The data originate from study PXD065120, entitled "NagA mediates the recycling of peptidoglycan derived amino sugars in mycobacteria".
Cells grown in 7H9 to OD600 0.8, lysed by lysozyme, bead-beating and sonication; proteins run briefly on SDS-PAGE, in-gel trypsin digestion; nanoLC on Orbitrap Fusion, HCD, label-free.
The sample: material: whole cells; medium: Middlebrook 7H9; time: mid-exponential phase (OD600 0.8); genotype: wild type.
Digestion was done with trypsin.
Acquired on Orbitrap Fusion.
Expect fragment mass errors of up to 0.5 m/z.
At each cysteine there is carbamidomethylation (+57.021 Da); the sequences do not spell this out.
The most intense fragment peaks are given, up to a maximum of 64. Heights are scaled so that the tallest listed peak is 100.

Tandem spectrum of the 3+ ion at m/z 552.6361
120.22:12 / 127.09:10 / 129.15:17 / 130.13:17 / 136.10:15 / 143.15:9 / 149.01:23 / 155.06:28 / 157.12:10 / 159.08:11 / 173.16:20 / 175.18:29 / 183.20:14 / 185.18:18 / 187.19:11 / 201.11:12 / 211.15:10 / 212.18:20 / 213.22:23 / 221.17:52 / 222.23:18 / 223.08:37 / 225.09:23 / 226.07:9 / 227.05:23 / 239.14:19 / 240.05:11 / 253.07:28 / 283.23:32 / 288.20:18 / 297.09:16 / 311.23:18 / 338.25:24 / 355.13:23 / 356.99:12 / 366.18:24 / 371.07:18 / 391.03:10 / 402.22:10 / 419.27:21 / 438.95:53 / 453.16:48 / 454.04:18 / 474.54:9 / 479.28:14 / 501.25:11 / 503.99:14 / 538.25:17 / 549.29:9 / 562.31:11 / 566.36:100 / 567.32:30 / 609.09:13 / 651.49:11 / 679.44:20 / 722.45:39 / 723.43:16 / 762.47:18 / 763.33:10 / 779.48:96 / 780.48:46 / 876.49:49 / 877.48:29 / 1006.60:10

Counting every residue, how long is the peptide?
The peptide is 15 residues long.

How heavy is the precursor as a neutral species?
Applying (m/z − 1.00728) × 3 yields 1654.886 Da.

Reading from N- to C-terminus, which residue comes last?
R = arginine.

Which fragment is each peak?
175.18 is y(1) +R | 288.20 is y(2) +I | 419.27 is y(3) +M | 722.45 is y(6) +GVF | 779.48 is y(7) +G | 876.49 is y(8) +P | 438.95 is y(8)++ | 201.11 is b(2) +SI | 338.25 is b(3) +H | 453.16 is b(4) +D | 679.44 is b(6) +LL | 391.03 is b(7)++ +T | 157.12 is y(1)-H2O | 402.22 is y(3)-NH3 | 183.20 is b(2)-H2O | 173.16 is a(2) | 549.29 is y(4)-NH3 or b(5)-NH3 | 566.36 is y(4) or b(5) | 762.47 is b(7)-H2O or y(7)-NH3 | 120.22 is imm. F | 454.04 is b(4) M+1 | 723.43 is y(6) M+1

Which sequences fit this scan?
SIHDLLTPGGVFMIR
Estimated confidence: 99%

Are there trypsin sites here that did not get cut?
The peptide contains none.

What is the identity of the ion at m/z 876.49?
m/z 876.49 is identified as y(8), representing the last 8 residues (PGGVFMIR), charge 1+.

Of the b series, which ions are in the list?
b2, b3, b4, b6 and b7.

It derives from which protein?
Methyltransferase type 11 (MSMEI_4029, I7G4F7), residues 165 to 179 (other genes whose proteins hold it: 1).